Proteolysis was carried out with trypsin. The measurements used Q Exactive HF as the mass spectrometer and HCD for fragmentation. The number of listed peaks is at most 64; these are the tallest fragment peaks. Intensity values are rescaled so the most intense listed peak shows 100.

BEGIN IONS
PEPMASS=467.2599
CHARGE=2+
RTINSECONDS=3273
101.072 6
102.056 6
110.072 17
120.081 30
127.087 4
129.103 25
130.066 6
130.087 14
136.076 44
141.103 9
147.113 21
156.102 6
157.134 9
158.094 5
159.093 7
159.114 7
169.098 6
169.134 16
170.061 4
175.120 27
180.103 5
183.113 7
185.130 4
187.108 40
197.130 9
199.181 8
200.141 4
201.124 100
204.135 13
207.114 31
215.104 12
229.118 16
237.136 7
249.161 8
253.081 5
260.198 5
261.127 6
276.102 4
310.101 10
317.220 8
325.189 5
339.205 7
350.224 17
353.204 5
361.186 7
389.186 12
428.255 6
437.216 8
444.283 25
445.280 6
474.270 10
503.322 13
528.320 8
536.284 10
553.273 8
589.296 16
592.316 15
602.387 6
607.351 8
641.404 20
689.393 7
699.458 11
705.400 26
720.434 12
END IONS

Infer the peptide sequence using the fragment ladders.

Since the precursor at m/z 467.2599 has charge 2+, its neutral mass is 932.505 Da.

Here is the y series, read from the C-terminus and starting from water plus a proton (19.018):
y1 147.113: +128.095 = K
y2 204.135: +57.022 = G
y3 317.220: +113.085 = L/I
y4 445.280: +128.060 = Q
y5 592.316: +147.036 = M(+15.99)
y6 705.400: +113.084 = L/I
Final y -> MH+: 228.11 = a gap that fits D + L/I, or E + V, or M + P (order open)

So far the sequence reads [228.11 Da]LM[Oxidation]QLGK, with masses in place of the unread parts. Each L may be isoleucine.

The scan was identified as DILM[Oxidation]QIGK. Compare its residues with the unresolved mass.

- DI: calculated 228.111, observed 228.11
Its calculated mass is 932.500 Da, and the precursor gives 932.505.

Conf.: 99%
What each peak is:
147.11  y1
204.14  y2
317.22  y3
445.28  y4
592.32  y5
705.40  y6
353.20  y6^2+
229.12  b2
129.10  y1-18
130.09  y1-17
187.11  y2-17
428.26  y4-17
528.32  y5-64
641.40  y6-64
201.12  a2
389.19  int(LM[Oxidation]Q)
101.07  imm Q